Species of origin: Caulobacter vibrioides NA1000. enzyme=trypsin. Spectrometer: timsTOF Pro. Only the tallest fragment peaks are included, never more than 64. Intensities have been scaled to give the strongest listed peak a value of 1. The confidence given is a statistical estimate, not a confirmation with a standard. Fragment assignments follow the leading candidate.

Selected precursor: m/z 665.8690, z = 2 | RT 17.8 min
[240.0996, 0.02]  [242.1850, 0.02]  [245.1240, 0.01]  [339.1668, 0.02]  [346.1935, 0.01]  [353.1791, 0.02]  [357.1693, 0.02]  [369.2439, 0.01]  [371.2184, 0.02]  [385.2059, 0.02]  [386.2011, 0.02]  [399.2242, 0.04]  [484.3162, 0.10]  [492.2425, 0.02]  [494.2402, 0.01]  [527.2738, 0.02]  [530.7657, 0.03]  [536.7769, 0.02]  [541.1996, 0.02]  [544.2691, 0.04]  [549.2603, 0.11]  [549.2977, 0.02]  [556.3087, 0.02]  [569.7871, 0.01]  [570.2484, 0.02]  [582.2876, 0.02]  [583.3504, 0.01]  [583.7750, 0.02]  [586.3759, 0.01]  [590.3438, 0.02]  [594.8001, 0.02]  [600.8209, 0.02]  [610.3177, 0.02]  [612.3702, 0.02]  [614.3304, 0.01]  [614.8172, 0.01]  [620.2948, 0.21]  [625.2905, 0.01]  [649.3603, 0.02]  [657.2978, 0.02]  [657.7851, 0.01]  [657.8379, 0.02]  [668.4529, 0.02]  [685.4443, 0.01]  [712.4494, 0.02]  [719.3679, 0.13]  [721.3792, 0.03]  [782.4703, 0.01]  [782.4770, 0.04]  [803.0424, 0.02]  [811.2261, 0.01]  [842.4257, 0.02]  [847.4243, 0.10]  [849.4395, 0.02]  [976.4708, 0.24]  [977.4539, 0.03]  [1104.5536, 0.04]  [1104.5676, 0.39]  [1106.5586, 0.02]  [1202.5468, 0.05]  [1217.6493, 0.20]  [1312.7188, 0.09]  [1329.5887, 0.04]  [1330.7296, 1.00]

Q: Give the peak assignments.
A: 492.2425 y4; 549.2603 y5 +G; 620.2948 y6 +A; 719.3679 y7 +V; 847.4243 y8 +Q; 976.4708 y9 +E; 1104.5676 y10 +K; 1217.6493 y11 +L; 484.3162 b4; 612.3702 b5 +Q; 782.4770 b7 +VA; 245.1240 y2-NH3; 544.2691 y10-NH3^2; 600.8209 y11-NH3^2; 1330.7296 prec; 242.1850 internal-LK; 386.2011 internal-KEQ

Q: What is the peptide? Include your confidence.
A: ILKEQVAGETSR
Confidence: 0.99

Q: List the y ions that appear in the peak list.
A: y4, y5, y6, y7, y8, y9, y10 and y11.

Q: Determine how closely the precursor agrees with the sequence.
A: theoretical_mz=665.8699; error=-1.3 ppm.

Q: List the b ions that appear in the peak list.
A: b4, b5 and b7.

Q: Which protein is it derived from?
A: histidine kinase (CCNA_02967, A0A0H3CBZ2), residues 339 to 350.